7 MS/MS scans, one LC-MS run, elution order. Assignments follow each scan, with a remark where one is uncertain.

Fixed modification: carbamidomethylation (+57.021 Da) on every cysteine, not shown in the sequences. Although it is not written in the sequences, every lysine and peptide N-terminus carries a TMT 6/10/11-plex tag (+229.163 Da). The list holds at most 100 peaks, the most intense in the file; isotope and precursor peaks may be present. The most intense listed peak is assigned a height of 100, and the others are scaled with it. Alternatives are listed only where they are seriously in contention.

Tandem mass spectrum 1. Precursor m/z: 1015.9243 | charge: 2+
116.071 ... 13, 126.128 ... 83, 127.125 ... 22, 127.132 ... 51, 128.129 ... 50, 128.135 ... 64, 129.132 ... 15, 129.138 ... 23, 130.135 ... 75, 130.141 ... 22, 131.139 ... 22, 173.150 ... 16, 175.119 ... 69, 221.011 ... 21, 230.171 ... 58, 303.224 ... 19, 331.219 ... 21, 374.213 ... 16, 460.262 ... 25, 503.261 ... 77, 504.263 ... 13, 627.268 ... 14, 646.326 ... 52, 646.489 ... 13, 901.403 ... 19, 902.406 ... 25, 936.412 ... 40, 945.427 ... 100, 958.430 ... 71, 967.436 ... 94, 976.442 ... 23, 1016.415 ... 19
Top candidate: TEADS[+79.9663]TSEGPEDEAQR
Confidence in the match: low
Next best: TEADSTS[+79.9663]EGPEDEAQR - very low; TEADST[+79.9663]SEGPEDEAQR - very low
Assigned peaks (best match): 126.128 = tag reporter, 127.125 = tag reporter, 127.132 = tag reporter, 128.129 = tag reporter, 128.135 = tag reporter, 129.132 = tag reporter, 129.138 = tag reporter, 130.135 = tag reporter, 130.141 = tag reporter, 131.139 = tag reporter, 175.119 = y1, 230.171 = cleaved tag, 303.224 = a1, 331.219 = b1, 374.213 = y3, 460.262 = b2, 503.261 = y4, 504.263 = y4 isotope, 646.326 = b4, 901.403 = y8

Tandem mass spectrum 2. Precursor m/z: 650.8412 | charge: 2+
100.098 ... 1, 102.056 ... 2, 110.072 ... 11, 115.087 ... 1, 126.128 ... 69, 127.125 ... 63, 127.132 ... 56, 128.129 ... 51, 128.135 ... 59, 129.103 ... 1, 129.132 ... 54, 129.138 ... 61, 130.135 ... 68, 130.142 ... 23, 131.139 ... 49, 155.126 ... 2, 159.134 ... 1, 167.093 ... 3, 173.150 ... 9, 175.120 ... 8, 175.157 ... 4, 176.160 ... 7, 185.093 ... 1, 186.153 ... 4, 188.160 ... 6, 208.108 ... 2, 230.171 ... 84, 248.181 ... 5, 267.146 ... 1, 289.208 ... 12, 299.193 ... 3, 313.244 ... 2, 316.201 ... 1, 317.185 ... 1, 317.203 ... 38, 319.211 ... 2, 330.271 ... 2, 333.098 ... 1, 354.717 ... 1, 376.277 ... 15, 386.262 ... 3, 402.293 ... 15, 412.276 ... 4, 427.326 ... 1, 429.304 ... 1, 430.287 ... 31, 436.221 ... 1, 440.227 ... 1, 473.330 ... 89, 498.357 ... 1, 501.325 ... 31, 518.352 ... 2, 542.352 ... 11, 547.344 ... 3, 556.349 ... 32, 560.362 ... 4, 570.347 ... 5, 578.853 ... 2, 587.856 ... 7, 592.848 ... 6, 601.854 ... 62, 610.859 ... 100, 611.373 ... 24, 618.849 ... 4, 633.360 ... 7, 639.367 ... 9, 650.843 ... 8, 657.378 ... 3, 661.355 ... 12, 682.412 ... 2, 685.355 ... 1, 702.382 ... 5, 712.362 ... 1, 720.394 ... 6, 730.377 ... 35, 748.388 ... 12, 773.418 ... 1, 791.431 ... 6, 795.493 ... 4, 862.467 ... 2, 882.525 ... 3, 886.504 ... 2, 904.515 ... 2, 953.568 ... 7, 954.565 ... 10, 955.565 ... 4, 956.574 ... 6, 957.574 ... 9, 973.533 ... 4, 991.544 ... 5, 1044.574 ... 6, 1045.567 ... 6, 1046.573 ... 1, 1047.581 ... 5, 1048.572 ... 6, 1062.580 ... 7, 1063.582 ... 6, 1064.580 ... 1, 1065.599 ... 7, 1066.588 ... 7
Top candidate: SIACS[+79.9663]PK
Confidence in the match: high
Next best: none in contention
Assigned peaks: 126.128 = tag reporter, 127.125 = tag reporter, 127.132 = tag reporter, 128.129 = tag reporter, 128.135 = tag reporter, 129.132 = tag reporter, 129.138 = tag reporter, 130.135 = tag reporter, 130.142 = tag reporter, 131.139 = tag reporter, 230.171 = cleaved tag, 289.208 = a1, 317.203 = b1, 376.277 = y1, 402.293 = a2, 412.276 = b2-H2O, 430.287 = b2, 473.330 = y2, 501.325 = b3, 542.352 = y3-H3PO4, 601.854 = parent-H3PO4^2+, 633.360 = a4, 650.843 = parent^2+, 661.355 = b4, 702.382 = y4-H3PO4, 730.377 = b5-H3PO4, 773.418 = y5-H3PO4, 886.504 = y6-H3PO4

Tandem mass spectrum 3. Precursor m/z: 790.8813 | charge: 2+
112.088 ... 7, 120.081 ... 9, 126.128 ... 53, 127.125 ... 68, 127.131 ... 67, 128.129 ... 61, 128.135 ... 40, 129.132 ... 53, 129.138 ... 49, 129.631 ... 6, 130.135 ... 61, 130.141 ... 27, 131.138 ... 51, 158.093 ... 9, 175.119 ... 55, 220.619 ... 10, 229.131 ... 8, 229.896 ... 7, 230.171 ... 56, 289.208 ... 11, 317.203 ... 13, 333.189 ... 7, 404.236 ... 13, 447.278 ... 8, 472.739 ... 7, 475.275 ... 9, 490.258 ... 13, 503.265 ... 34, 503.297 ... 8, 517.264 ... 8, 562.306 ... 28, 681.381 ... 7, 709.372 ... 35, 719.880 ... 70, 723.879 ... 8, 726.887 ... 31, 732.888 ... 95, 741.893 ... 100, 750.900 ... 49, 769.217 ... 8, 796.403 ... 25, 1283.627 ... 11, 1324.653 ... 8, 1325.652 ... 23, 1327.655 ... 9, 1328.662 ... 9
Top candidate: SSASFSTT[+79.9663]AVSAR
Confidence in the match: medium
Next best: SSASFST[+79.9663]TAVSAR - very low
Assigned peaks (best match): 112.088 = Imm-R-NH3, 120.081 = Imm-F, 126.128 = tag reporter, 127.125 = tag reporter, 127.131 = tag reporter, 128.129 = tag reporter, 128.135 = tag reporter, 129.132 = tag reporter, 129.138 = tag reporter, 130.135 = tag reporter, 130.141 = tag reporter, 131.138 = tag reporter, 158.093 = y1-NH3, 175.119 = y1, 229.131 = y2-NH3, 230.171 = cleaved tag, 289.208 = a1, 317.203 = b1, 333.189 = y3, 404.236 = b2, 447.278 = a3, 475.275 = b3, 503.297 = y5, 562.306 = b4, 681.381 = a5, 709.372 = b5, 741.893 = parent-H3PO4^2+, 796.403 = b6

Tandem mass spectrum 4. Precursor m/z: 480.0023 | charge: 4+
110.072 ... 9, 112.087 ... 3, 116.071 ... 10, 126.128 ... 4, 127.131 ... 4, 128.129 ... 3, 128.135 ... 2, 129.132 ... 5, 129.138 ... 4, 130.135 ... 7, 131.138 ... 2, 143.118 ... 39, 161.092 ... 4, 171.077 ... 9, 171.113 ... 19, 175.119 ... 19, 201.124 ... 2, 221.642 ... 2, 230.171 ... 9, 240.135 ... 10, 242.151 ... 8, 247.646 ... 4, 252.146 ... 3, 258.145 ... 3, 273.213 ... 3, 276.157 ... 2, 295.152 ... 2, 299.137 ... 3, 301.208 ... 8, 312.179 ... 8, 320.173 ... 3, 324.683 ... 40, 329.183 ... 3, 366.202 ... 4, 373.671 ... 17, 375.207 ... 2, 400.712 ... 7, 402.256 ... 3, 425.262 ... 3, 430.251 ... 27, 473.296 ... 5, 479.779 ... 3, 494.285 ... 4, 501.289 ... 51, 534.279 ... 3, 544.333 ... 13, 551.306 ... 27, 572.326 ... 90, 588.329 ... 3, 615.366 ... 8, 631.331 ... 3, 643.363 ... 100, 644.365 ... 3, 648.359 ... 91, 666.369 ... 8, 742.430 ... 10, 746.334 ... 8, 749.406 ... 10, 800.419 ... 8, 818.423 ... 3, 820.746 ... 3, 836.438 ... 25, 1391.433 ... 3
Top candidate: AEAAAVAGLSTPGS[+79.9663]LHR
Confidence in the match: high
Next best: none in contention
Assigned peaks: 110.072 = Imm-H, 112.087 = Imm-R-NH3, 126.128 = tag reporter, 127.131 = tag reporter, 128.129 = tag reporter, 128.135 = tag reporter, 129.132 = tag reporter, 129.138 = tag reporter, 130.135 = tag reporter, 131.138 = tag reporter, 143.118 = int(AV-CO), 171.113 = int(AV), 175.119 = y1, 201.124 = int(LS), 230.171 = cleaved tag, 240.135 = int(GLS-H2O), 242.151 = int(AAV), 247.646 = y4-H3PO4^2+, 258.145 = int(GLS), 273.213 = a1, 276.157 = y5-H3PO4^2+, 295.152 = y2-NH3, 301.208 = b1, 312.179 = y2, 324.683 = y6-H3PO4^2+, 329.183 = int(AGLS), 373.671 = y6^2+, 375.207 = y7-H3PO4^2+, 402.256 = a2, 425.262 = y3, 430.251 = b2, 473.296 = a3, 494.285 = y4-H3PO4, 501.289 = b3, 544.333 = a4, 551.306 = y5-H3PO4, 572.326 = b4, 615.366 = a5, 643.363 = b5, 644.365 = b5 isotope, 648.359 = y6-H3PO4, 742.430 = b6, 746.334 = y6, 749.406 = y7-H3PO4, 836.438 = y8-H3PO4

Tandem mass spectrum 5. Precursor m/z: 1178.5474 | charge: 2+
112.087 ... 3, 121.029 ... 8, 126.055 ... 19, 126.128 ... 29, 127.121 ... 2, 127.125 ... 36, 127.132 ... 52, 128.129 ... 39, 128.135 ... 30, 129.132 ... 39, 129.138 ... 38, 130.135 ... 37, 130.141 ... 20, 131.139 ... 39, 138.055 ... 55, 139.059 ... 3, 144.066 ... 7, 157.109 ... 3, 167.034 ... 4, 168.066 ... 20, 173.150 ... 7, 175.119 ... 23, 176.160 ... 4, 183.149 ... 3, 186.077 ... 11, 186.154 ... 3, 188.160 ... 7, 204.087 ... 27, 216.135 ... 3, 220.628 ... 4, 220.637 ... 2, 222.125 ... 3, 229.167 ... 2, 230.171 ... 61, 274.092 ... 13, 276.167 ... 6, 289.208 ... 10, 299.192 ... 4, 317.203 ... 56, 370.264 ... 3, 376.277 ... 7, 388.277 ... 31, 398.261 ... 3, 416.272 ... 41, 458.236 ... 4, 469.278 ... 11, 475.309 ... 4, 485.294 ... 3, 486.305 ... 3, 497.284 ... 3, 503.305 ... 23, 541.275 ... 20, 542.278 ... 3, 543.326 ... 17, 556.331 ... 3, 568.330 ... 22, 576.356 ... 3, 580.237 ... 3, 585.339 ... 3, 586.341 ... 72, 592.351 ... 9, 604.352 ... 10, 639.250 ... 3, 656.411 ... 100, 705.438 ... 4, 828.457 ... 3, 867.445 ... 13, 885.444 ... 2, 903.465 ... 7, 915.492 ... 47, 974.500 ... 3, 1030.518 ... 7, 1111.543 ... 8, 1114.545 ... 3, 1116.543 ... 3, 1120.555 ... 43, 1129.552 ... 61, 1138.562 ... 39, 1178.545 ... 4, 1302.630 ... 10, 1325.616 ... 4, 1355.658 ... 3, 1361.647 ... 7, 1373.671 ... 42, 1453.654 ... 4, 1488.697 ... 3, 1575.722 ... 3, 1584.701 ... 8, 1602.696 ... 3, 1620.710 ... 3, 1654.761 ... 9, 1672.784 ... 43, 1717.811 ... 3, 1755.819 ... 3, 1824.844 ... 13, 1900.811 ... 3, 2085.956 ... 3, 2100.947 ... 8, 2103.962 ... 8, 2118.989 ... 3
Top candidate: SVST[+79.9663]PSDAGSQDSGDLGPLTR
Confidence in the match: fairly high
Next best: none in contention
Assigned peaks: 112.087 = Imm-R-NH3, 126.128 = tag reporter, 127.121 = tag reporter, 127.125 = tag reporter, 127.132 = tag reporter, 128.129 = tag reporter, 128.135 = tag reporter, 129.132 = tag reporter, 129.138 = tag reporter, 130.135 = tag reporter, 130.141 = tag reporter, 131.139 = tag reporter, 157.109 = y1-H2O, 175.119 = y1, 230.171 = cleaved tag, 276.167 = y2, 289.208 = a1, 317.203 = b1, 388.277 = a2, 398.261 = b2-H2O, 416.272 = b2, 469.278 = y4-NH3, 475.309 = a3, 485.294 = b3-H2O, 486.305 = y4, 503.305 = b3, 543.326 = y5, 586.341 = b4-H3PO4, 656.411 = y6, 828.457 = y8, 915.492 = y9, 1030.518 = y10, 1129.552 = parent-H3PO4^2+, 1178.545 = parent^2+, 1302.630 = y13, 1355.658 = y14-H2O, 1373.671 = y14, 1488.697 = y15, 1575.722 = y16, 1654.761 = y17-H2O, 1672.784 = y17, 1755.819 = y18-H3PO4

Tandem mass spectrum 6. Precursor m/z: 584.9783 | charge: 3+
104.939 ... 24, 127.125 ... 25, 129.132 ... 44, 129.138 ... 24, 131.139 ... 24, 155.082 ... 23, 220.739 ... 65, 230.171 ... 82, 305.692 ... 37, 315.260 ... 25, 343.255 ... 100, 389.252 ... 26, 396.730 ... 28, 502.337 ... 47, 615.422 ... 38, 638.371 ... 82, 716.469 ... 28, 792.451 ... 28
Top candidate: LPS[+79.9663]EPGM[+15.9949]TLLTIR
Confidence in the match: high
Next best: none in contention
Assigned peaks: 127.125 = tag reporter, 129.132 = tag reporter, 129.138 = tag reporter, 131.139 = tag reporter, 155.082 = int(PG), 230.171 = cleaved tag, 315.260 = a1, 343.255 = b1, 389.252 = y3, 502.337 = y4, 615.422 = y5, 638.371 = b4-H3PO4, 716.469 = y6, 792.451 = b6-H3PO4

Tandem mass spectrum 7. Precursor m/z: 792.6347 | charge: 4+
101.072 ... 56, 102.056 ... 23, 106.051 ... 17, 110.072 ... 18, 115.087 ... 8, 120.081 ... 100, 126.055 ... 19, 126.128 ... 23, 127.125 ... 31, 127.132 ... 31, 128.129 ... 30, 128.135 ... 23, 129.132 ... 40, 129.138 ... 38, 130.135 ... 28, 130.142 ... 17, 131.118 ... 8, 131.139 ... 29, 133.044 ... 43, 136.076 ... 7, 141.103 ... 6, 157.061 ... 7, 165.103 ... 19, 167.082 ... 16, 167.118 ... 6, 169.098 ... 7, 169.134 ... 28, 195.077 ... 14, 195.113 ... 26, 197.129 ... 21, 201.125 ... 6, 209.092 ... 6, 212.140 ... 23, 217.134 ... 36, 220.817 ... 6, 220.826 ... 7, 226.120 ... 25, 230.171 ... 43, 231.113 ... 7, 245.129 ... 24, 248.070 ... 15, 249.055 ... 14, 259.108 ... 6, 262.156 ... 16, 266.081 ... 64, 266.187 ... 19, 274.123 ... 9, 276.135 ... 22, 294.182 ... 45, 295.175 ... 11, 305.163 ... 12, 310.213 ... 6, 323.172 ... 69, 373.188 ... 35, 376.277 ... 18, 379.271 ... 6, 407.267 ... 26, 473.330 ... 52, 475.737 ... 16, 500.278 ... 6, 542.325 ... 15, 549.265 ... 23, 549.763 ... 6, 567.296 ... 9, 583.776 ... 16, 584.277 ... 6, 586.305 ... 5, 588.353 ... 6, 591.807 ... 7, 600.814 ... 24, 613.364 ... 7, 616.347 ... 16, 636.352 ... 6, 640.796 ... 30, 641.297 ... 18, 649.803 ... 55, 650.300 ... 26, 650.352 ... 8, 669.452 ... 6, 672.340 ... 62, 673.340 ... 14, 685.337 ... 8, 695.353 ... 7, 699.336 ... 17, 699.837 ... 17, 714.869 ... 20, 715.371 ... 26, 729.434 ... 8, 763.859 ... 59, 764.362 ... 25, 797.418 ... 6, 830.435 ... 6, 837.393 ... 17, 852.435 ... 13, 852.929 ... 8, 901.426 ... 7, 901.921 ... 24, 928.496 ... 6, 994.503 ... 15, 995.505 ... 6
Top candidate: RSSAGS[+79.9663]LESNVEFQPFQPPQPPVLCS
Confidence in the match: very low
Next best: RSS[+79.9663]AGSLESNVEFQPFQPPQPPVLCS - very low; RS[+79.9663]SAGSLESNVEFQPFQPPQPPVLCS - very low
Assigned peaks (best match): 101.072 = Imm-Q, 102.056 = Imm-E, 106.051 = y1, 120.081 = Imm-F, 126.128 = tag reporter, 127.125 = tag reporter, 127.132 = tag reporter, 128.129 = tag reporter, 128.135 = tag reporter, 129.132 = tag reporter, 129.138 = tag reporter, 130.135 = tag reporter, 130.142 = tag reporter, 131.139 = tag reporter, 133.044 = Imm-C(cam), 230.171 = cleaved tag, 248.070 = y2-H2O, 266.081 = y2, 294.182 = int(PPV), 310.213 = int(PVL), 323.172 = int(QPP), 373.188 = int(FQP), 407.267 = int(PPVL), 475.737 = b7-H2O^2+, 500.278 = b8-H3PO4^2+, 542.325 = b3-H2O, 549.265 = b8^2+, 549.763 = b8^2+ isotope, 567.296 = int(PFQPP), 583.776 = b9-H2O^2+, 584.277 = b9-H2O^2+ isotope, 600.814 = b10-H3PO4^2+, 613.364 = b4-H2O, 616.347 = int(PPQPPV), 640.796 = b10-H2O^2+, 641.297 = b10-H2O^2+ isotope, 649.803 = b10^2+, 650.300 = b10^2+ isotope, 650.352 = b11-H3PO4^2+, 672.340 = y6, 673.340 = y6 isotope, 695.353 = int(PFQPPQ), 699.336 = b11^2+, 699.837 = b11^2+ isotope, 714.869 = b12-H3PO4^2+, 715.371 = b12-H3PO4^2+ isotope, 763.859 = b12^2+, 764.362 = b12^2+ isotope, 837.393 = b13^2+, 852.435 = b14-H3PO4^2+, 852.929 = b14-H3PO4^2+ isotope, 901.426 = b14^2+, 994.503 = y9, 995.505 = y9 isotope

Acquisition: Source species: Mus musculus. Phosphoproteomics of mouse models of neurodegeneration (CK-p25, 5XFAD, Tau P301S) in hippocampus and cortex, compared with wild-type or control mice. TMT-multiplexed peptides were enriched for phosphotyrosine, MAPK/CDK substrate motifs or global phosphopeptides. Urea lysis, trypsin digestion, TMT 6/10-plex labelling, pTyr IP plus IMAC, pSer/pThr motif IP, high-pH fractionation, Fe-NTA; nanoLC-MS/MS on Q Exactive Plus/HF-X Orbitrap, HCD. Recorded for this sample: method: TMT labelled, phosphopeptide enrichment, LC-MS/MS. Proteolysis: trypsin. Fragmentation was done with HCD.